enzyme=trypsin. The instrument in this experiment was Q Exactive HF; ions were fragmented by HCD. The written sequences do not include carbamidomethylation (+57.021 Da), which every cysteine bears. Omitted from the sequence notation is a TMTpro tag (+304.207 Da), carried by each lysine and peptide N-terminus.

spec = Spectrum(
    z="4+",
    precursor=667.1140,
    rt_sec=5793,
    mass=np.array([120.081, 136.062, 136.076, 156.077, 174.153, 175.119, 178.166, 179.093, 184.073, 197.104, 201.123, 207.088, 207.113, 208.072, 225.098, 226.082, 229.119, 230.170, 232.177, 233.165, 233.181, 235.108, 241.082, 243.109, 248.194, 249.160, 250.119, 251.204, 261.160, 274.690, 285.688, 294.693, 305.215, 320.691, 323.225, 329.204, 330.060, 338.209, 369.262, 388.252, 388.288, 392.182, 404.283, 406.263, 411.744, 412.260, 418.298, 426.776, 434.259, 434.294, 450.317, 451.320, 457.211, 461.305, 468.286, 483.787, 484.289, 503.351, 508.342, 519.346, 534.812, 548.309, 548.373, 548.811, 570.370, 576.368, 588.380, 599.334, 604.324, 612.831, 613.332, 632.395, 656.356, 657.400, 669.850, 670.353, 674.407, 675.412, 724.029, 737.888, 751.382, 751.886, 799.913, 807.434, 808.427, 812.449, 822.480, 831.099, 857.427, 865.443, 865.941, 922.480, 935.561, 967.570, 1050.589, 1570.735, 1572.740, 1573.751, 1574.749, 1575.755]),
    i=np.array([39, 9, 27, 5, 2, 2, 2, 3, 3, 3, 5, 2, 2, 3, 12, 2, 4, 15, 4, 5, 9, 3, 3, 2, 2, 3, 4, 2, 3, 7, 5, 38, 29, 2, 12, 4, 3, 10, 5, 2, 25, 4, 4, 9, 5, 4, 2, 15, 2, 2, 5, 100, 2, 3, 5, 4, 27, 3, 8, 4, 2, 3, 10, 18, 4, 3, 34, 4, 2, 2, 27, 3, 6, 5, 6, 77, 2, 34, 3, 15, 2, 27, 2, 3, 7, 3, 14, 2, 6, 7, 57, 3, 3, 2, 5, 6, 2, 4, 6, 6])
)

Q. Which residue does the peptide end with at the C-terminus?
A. The residue is lysine (K).

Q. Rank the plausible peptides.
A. KDDEENYLDLFSHK 99%

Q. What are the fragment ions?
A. y(1) at 451.32, y(2) at 588.38, y(2)²⁺ at 294.69, y(3) at 675.41, y(3)²⁺ at 338.21, y(4) at 822.48, y(4)²⁺ at 411.74, y(5) at 935.56, y(5)²⁺ at 468.29, y(6) at 1050.59, b(1)²⁺ at 369.26, b(2)²⁺ at 426.78, b(3) at 967.57, b(3)²⁺ at 484.29, b(4)²⁺ at 548.81, b(5)²⁺ at 613.33, b(6)²⁺ at 670.35, b(7)²⁺ at 751.89, b(8)²⁺ at 808.43, b(9)²⁺ at 865.94, b(10)²⁺ at 922.48, y(1)-NH3 at 434.29, y(2)-H2O at 570.37, y(3)-H2O at 657.40, y(3)-H2O²⁺ at 329.20, b(5)-H2O²⁺ at 604.32, b(8)-NH3²⁺ at 799.91, b(9)-NH3²⁺ at 857.43, internal SH-CO at 197.10, internal LD-CO at 201.12, internal SH-H2O at 207.09, internal FS-CO at 207.11, internal SH at 225.10, internal LD at 229.12, internal LF-CO at 233.17, internal FS at 235.11, internal LF at 261.16, internal YLD at 392.18, immonium F at 120.08, immonium Y at 136.08, cleaved tag at 305.22

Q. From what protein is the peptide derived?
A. KH domain-containing, RNA-binding, signal transduction-associated protein 1 (Khdrbs1, Q60749), residues 139 to 152.